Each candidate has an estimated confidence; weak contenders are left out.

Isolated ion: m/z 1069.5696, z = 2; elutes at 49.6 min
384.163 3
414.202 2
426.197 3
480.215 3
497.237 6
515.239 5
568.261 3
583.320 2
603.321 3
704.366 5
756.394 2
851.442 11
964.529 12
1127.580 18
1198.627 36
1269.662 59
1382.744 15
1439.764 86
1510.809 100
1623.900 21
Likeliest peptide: IANDTIAGLAAYIFTNSVQR (prob. 0.99)
Mods: none
Elemental formula: C95H152N26O30
Calculated mass: 2137.1168 Da
Error: +3.7 ppm
Explained intensity: 97%
Backbone bonds with an ion: 12 of 19
Observed mass: 2137.125 Da
Identified fragments: [(1510.81, "y14"), (1439.76, "y13"), (1269.66, "y11"), (1198.63, "y10"), (1623.90, "y15"), (1127.58, "y9"), (1382.74, "y12"), (964.53, "y8"), (851.44, "y7"), (497.24, "b5-H2O"), (515.24, "b5"), (704.37, "y6"), (603.32, "y5"), (414.20, "b4"), (756.39, "b8")]

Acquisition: The sample was prepared from Arabidopsis thaliana. Experimental condition: strain: Col-0; time: 2.5 weeks growth; medium: soil, 16 hour photoperiod. For digestion, trypsin was used. The instrument was Q Exactive.